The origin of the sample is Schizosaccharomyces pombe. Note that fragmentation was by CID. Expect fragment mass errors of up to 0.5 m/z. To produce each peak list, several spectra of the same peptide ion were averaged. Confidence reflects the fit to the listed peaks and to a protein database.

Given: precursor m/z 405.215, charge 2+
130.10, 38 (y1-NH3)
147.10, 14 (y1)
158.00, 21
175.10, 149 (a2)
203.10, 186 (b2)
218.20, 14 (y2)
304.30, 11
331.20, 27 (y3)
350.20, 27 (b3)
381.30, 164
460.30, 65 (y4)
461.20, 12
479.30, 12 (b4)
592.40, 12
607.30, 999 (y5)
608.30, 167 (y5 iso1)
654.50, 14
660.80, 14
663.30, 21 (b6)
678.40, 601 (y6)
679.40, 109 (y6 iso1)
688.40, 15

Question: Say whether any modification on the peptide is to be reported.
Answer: No reportable modification.

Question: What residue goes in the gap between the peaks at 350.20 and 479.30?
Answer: A gap of 129.10 fits glutamate (E), residue mass 129.04.

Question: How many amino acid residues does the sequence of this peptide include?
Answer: 7 residues long.

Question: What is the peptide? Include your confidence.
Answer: MAFEIAK (confidence 99%)